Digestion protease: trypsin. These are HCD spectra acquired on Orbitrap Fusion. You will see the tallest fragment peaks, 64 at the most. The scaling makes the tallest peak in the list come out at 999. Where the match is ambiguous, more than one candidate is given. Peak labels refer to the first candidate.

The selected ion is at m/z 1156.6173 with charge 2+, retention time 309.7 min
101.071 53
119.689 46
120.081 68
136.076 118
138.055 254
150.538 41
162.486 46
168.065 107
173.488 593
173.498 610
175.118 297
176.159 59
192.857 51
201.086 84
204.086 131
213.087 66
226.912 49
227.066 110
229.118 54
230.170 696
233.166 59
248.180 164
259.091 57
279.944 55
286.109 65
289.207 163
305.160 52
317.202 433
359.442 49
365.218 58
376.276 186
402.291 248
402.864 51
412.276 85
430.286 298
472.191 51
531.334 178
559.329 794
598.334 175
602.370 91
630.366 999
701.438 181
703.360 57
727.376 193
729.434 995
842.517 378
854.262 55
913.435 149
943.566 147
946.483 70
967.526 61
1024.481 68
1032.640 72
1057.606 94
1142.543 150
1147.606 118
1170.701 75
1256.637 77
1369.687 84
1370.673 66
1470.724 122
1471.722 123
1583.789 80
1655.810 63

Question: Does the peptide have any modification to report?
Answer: Yes, the peptide is modified: a TMT 6/10/11-plex tag on the N-terminus.

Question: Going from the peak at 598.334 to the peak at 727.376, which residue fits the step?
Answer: The separation is 129.042, consistent with glutamate (E) at residue mass 129.043.

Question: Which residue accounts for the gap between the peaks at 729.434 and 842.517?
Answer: Delta = 113.083; match: leucine or isoleucine (L/I) (residue mass 113.084).

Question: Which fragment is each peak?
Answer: 101.071 immonium Q, 120.081 immonium F, 136.076 immonium Y, 175.118 y1, 201.086 int EA, 230.170 whole tag, 259.091 int EE, 289.207 a1, 305.160 y2-17, 317.202 b1, 402.291 a2, 412.276 b2-18, 430.286 b2, 531.334 a3, 559.329 b3, 598.334 y4, 602.370 a4, 630.366 b4, 701.438 a5, 727.376 y5, 729.434 b5, 842.517 b6, 913.435 y7, 943.566 b7, 1024.481 y8-17, 1057.606 b8, 1142.543 y9, 1147.606 p-18(2+), 1170.701 b9, 1470.724 y12, 1471.722 y12 13C

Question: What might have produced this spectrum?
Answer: {"(tmt)-SLEAVITNLTQGEEYLFR": "99%"}

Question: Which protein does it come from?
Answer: Titin (A0A480SN35), residues 17960 to 17977 (other genes whose proteins hold it: 20).

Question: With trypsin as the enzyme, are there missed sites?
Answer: No.

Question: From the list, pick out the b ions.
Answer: b1, b2, b3, b4, b5, b6, b7, b8 and b9.

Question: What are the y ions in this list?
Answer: y1, y4, y5, y7, y9 and y12.